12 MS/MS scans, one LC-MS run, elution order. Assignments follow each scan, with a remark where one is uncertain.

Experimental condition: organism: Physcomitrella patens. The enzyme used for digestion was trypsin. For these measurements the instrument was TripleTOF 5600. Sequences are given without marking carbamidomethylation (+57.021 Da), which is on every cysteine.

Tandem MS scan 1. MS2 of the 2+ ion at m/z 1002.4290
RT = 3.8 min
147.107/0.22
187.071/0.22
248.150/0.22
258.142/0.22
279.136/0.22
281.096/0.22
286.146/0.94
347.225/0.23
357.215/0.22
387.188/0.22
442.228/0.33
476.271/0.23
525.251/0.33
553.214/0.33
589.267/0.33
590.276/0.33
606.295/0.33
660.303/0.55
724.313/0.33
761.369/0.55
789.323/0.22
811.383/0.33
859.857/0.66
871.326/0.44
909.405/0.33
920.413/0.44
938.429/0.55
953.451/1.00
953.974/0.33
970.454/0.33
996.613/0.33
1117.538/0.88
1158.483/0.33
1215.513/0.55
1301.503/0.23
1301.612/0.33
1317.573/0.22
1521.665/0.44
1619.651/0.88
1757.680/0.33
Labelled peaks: y3 = 347.225 | y4 = 476.271 | y10 = 1158.483 | y11 = 1215.513 | y15 = 1619.651 | y16++ = 859.857 | y17++ = 909.405 | b2 = 187.071 | b5 = 442.228 | b6 = 589.267 | b7 = 660.303 | y11-H3PO4 = 1117.538 | y15-H3PO4 = 1521.665 | a3 = 258.142 | p-H3PO4++ = 953.451
Matches: {"DAVVGM(ox)AEGST(ph)EGVEEVTK": "70%", "DAVVGM(ox)AEGS(ph)TEGVEEVTK": "25%"}

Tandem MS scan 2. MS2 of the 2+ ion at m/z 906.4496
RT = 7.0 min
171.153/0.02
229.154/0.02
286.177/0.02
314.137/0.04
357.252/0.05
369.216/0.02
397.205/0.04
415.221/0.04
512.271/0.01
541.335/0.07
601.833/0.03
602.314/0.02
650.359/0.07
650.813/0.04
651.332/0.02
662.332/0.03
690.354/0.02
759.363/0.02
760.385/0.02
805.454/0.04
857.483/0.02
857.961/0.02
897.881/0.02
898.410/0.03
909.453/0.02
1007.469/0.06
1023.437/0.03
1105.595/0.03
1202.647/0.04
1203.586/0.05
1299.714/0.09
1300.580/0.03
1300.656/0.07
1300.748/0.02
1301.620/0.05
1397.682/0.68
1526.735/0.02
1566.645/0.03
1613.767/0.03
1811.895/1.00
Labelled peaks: y3 = 357.252 | y5 = 541.335 | y9 = 1007.469 | y11 = 1203.586 | y12 = 1300.656 | y12++ = 650.813 | y13 = 1397.682 | y14 = 1526.735 | y15 = 1613.767 | b3 = 286.177 | b4 = 415.221 | b5 = 512.271 | b8 = 805.454 | y11-H3PO4 = 1105.595 | y12-H3PO4 = 1202.647 | y12-H3PO4++ = 601.833 | y13-H3PO4 = 1299.714 | y13-H3PO4++ = 650.359 | y13-H2O++ = 690.354 | b4-H2O = 397.205 | a2 = 171.153 | p-H3PO4++ = 857.483 | p = 1811.895 | int. SEP = 314.137
Matches: {"VVSEPPPVGNQS(ph)PSPLK": "95%"}

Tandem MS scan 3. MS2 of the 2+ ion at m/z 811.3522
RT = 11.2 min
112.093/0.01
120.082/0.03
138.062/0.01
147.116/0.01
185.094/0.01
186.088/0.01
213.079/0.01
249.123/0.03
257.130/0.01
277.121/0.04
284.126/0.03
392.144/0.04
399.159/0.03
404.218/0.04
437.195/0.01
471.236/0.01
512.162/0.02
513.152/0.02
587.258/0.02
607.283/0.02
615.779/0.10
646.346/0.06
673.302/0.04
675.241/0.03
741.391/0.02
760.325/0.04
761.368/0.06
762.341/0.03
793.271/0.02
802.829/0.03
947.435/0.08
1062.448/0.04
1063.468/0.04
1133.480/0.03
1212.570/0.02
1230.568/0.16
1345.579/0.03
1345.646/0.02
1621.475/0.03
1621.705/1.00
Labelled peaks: y3 = 404.218 | y5 = 646.346 | y6 = 761.368 | y8 = 947.435 | y9 = 1062.448 | y10 = 1133.480 | y11 = 1230.568 | y11++ = 615.779 | y12 = 1345.579 | y12++ = 673.302 | b2 = 277.121 | b3 = 392.144 | y7-NH3++ = 437.195 | y11-H2O = 1212.570 | a2 = 249.123 | p-NH3++ = 802.829 | imm(F) = 120.082
Matches: {"FEDPADGEDELTQR": "90%"}

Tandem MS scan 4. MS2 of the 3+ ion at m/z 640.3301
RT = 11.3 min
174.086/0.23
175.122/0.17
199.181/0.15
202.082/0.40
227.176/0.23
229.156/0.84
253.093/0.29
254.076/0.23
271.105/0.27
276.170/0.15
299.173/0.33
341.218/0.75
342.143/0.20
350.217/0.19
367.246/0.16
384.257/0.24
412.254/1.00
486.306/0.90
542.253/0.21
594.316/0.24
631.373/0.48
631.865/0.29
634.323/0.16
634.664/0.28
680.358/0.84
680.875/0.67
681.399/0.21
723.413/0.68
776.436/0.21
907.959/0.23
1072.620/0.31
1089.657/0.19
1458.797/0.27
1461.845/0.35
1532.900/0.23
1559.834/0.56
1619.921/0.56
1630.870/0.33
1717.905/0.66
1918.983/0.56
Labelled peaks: y1 = 175.122 | y2 = 276.170 | y4 = 486.306 | y10++ = 594.316 | y12++ = 680.358 | y13 = 1458.797 | y14 = 1559.834 | y15 = 1630.870 | y16 = 1717.905 | b2 = 202.082 | y7-H3PO4 = 723.413 | y10-H3PO4 = 1089.657 | y12-H3PO4++ = 631.373 | y14-H3PO4 = 1461.845 | y15-H3PO4 = 1532.900 | y16-H3PO4 = 1619.921 | b3-H2O = 271.105 | b4-H2O = 342.143 | b6-H2O = 542.253 | a2 = 174.086 | p-H2O+++ = 634.323 | p-NH3+++ = 634.664 | p = 1918.983 | int. PLR = 367.246
Matches: {"NSSATVTAPLRPAS(ph)PLTR": "99%"}

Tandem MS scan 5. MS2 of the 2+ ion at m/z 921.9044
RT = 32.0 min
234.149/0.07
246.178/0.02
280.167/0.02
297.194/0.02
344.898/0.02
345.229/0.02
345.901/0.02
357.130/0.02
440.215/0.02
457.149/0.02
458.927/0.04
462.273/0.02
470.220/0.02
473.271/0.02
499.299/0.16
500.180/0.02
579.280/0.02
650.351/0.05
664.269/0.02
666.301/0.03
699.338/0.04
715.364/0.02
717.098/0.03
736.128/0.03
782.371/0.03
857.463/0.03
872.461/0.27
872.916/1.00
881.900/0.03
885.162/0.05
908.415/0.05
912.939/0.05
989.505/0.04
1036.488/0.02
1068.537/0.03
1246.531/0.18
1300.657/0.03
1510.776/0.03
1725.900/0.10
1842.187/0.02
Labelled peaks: y3 = 345.229 | y5 = 499.299 | y6 = 666.301 | y9 = 1068.537 | y12++ = 699.338 | y12-H3PO4++ = 650.351 | b12-H3PO4 = 1246.531 | p-H3PO4++ = 872.916
Matches: {"SGGEDAEEVRFS(ph)PGGLR": "90%"}

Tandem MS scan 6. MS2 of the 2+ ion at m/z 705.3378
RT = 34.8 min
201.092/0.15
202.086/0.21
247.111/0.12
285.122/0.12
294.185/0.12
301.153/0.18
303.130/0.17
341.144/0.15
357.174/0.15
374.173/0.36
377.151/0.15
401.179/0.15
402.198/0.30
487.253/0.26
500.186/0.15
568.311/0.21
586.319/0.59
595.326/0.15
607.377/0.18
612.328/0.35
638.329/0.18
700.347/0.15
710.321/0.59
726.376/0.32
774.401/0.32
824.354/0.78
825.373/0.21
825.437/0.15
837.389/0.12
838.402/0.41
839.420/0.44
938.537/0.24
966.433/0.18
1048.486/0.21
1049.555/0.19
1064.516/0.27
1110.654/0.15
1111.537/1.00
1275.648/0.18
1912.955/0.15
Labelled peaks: y6 = 710.321 | y7 = 824.354 | b3 = 303.130 | b4 = 374.173 | b5 = 487.253 | b6 = 586.319 | y2-H3PO4 = 202.086 | y3-H3PO4 = 301.153 | y4-H3PO4 = 402.198 | y6-H3PO4 = 612.328 | y7-H3PO4 = 726.376 | y8-H3PO4 = 825.437 | y9-H3PO4 = 938.537 | b3-H2O = 285.122 | b6-H2O = 568.311
Matches: {"SSQALVNPITVS(ph)N": "90%", "SSQALVNPIT(ph)VSN": "10%"}

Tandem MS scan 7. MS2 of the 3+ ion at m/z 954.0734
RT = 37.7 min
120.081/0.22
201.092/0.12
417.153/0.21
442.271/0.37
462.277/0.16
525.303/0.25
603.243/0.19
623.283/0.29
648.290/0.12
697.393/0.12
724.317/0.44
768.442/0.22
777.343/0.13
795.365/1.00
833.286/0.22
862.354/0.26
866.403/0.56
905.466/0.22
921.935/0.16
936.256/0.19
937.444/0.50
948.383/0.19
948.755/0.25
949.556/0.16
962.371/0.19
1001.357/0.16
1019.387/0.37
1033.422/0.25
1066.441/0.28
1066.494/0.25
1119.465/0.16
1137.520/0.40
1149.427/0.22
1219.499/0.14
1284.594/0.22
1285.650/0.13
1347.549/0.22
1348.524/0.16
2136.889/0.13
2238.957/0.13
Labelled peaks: y4 = 442.271 | y5 = 623.283 | y6 = 724.317 | y7 = 795.365 | y8 = 866.403 | y9 = 937.444 | y10 = 1066.494 | y11 = 1137.520 | y12 = 1284.594 | b8 = 833.286 | b10 = 1019.387 | b21 = 2136.889 | y5-H3PO4 = 525.303 | y7-H3PO4 = 697.393 | y7-H2O = 777.343 | b10-H2O = 1001.357 | p-NH3+++ = 948.383 | imm(F) = 120.081
Matches: {"SEAEGEDDSVEAQTQFAEAAATT(ph)PTPK": "90%"}

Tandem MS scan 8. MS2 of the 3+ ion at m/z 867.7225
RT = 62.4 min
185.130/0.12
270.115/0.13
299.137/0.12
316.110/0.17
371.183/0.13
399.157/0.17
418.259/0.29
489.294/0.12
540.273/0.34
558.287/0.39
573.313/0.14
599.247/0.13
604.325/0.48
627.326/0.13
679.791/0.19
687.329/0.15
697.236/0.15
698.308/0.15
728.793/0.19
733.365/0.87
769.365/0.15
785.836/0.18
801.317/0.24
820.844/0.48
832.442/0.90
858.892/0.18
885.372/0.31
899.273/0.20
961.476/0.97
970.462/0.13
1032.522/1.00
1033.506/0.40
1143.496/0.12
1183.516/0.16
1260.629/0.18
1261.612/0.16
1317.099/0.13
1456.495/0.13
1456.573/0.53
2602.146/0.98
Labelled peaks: y4 = 418.259 | y5 = 489.294 | y6 = 604.325 | y7 = 733.365 | y8 = 832.442 | y9 = 961.476 | y10 = 1032.522 | y11++ = 573.313 | y12 = 1260.629 | b7 = 558.287 | b15 = 1456.573 | b7-H2O = 540.273 | int. LA = 185.130 | int. EAD = 316.110
Matches: {"AGSGATLSQSNS(ph)EADLAEVEDATVAK": "35%", "AGSGATLSQS(ph)NSEADLAEVEDATVAK": "35%", "AGSGATLS(ph)QSNSEADLAEVEDATVAK": "10%", "AGS(ph)GATLSQSNSEADLAEVEDATVAK": "5%", "anything else": "15%"}

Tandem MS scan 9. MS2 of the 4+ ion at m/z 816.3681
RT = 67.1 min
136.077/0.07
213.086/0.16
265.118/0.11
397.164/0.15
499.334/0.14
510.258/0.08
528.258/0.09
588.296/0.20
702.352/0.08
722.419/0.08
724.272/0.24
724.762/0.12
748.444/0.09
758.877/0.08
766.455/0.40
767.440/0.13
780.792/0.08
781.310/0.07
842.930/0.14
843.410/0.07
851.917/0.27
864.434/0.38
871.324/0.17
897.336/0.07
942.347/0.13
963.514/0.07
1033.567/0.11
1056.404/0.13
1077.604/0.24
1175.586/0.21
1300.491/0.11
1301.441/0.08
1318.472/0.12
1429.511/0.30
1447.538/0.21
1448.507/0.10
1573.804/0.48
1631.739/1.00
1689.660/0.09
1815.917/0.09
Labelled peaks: y4 = 499.334 | y7 = 864.434 | y8 = 963.514 | y10 = 1175.586 | y10++ = 588.296 | y12++ = 702.352 | y13++ = 758.877 | y14 = 1573.804 | y15++ = 851.917 | y16 = 1815.917 | b11 = 1318.472 | b12 = 1447.538 | b12++ = 724.272 | b13++ = 780.792 | b14 = 1689.660 | y7-H3PO4 = 766.455 | y10-H3PO4 = 1077.604 | y15-H2O++ = 842.930 | y15-NH3++ = 843.410 | b7-H2O = 871.324 | b8-H2O = 942.347 | b9-H2O = 1056.404 | b11-H2O = 1300.491 | b11-NH3 = 1301.441 | b12-H2O = 1429.511 | a2 = 265.118 | p++ = 1631.739 | int. PD = 213.086 | int. PDVPT = 510.258 | imm(Y) = 136.077
Matches: {"EYSQDHEANDEEIEGLDLPDVPTS(ph)PVRK": "80%", "EYSQDHEANDEEIEGLDLPDVPT(ph)SPVRK": "10%"}

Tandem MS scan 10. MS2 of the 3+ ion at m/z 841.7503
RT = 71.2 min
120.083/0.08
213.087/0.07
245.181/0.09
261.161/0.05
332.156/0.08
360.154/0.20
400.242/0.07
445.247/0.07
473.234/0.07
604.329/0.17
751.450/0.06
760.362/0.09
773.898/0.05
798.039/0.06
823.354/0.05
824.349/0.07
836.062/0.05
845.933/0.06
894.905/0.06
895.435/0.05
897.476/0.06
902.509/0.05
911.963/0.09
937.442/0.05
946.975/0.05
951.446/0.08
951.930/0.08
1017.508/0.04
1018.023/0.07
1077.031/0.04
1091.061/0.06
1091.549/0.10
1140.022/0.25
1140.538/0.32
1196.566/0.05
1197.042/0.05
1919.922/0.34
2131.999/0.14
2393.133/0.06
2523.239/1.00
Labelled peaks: y2 = 245.181 | y5 = 604.329 | y21++ = 1140.538 | b3 = 400.242 | b18 = 1919.922 | b20 = 2131.999 | b21++ = 1140.022 | b22++ = 1196.566 | y21-H3PO4++ = 1091.549 | b15-NH3++ = 823.354 | b17-H2O++ = 894.905 | b18-H2O++ = 951.446 | b18-NH3++ = 951.930 | b20-H3PO4++ = 1017.508 | b21-H3PO4++ = 1091.061 | p-NH3+++ = 836.062 | int. PD = 213.087 | int. PDF = 360.154 | int. IPDF = 473.234 | imm(F) = 120.083
Matches: {"SRRPGKSPVSNSQNS(ph)GSIPDFLL": "30%", "SRRPGKSPVSNSQNSGS(ph)IPDFLL": "25%", "SRRPGKSPVSNS(ph)QNSGSIPDFLL": "15%", "SRRPGKS(ph)PVSNSQNSGSIPDFLL": "10%", "anything else": "20%"}

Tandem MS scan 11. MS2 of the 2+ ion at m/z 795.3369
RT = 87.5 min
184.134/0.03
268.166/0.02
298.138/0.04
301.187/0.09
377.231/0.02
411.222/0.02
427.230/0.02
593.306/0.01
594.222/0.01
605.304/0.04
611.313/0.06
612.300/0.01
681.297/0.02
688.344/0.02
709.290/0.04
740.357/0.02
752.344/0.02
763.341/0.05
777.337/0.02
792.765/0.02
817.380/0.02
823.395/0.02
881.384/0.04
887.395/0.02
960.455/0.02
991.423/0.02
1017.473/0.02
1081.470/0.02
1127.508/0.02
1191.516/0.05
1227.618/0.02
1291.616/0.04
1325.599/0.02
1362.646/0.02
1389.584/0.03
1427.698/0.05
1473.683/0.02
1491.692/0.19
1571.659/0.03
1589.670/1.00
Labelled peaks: y3 = 301.187 | y7 = 709.290 | y13 = 1389.584 | b3 = 298.138 | b4 = 411.222 | b6 = 605.304 | b7 = 752.344 | b8 = 881.384 | y5-H3PO4 = 427.230 | y6-H2O = 594.222 | y7-H3PO4 = 611.313 | y8-H3PO4 = 740.357 | y9-H3PO4 = 887.395 | y11-H3PO4 = 1081.470 | y13-H3PO4 = 1291.616 | y14-H3PO4 = 1362.646 | b7-CH4SO = 688.344 | b8-CH4SO = 817.380 | b12-H3PO4 = 1191.516 | p-CH4SO++ = 763.341 | p = 1589.670 | int. PLG = 268.166 | int. PLGHM(ox)E = 681.297
Matches: {"(ac)-SAPLGHM(ox)EPSGS(ph)PGK": "90%", "(ac)-SAPLGHM(ox)EPS(ph)GSPGK": "10%"}

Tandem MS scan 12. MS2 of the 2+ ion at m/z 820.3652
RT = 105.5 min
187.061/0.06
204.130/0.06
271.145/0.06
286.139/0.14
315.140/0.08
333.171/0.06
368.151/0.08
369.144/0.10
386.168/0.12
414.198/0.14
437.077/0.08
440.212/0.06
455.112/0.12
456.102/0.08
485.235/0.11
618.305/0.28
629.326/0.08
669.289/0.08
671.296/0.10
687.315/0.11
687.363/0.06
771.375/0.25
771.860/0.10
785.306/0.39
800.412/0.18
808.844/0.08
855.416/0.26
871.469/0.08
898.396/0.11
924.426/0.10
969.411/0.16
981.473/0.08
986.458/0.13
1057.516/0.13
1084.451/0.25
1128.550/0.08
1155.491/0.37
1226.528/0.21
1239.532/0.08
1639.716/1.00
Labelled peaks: y3 = 333.171 | y6 = 618.305 | y7 = 785.306 | y8 = 898.396 | y10 = 1084.451 | y11 = 1155.491 | y12 = 1226.528 | b3 = 286.139 | b4 = 414.198 | b5 = 485.235 | b7 = 671.296 | b9 = 855.416 | y8-H3PO4 = 800.412 | y11-H3PO4 = 1057.516 | y12-H3PO4 = 1128.550 | y13-NH3++ = 669.289 | p-H3PO4++ = 771.375 | p = 1639.716 | int. QAAD = 386.168
Matches: {"DAVQAADAIS(ph)PSTEGK": "95%"}